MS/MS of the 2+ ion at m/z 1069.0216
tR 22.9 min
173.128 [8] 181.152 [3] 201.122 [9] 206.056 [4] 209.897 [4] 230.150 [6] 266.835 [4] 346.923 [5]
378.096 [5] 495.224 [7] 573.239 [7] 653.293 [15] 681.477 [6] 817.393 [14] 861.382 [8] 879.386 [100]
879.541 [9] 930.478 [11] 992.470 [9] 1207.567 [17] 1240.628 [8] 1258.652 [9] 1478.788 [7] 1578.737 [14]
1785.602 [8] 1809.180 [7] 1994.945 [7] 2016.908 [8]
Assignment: SLETKEEINTIPEGTTSC[Carbamidomethyl]K
Confidence: 0.90
Elemental formula: C88H149N23O36S; Monoisotopic mass: 2136.0256 Da; Intensity explained: 71%; Protein: Pyruvate:ferredoxin oxidoreductase (nifJ, E6MEU9); Precursor neutral mass: 2136.029 Da
Peak assignments: 495.22 (y4); 653.29 (y6); 879.39 (y8); 992.47 (y9); 1207.57 (y11); 1578.74 (y14); 201.12 (b2); 817.39 (b7); 930.48 (b8); 1258.65 (b11); 861.38 (y8-H2O); 173.13 (a2); 230.15 (TK internal)

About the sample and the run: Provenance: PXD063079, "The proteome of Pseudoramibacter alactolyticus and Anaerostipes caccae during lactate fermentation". The study's record names Anaerostipes caccae and Pseudoramibacter alactolyticus. Conditions of this sample: material: cells; time: mid-exponential phase. Digest: trypsin. Data were collected with HCD fragmentation on Q Exactive.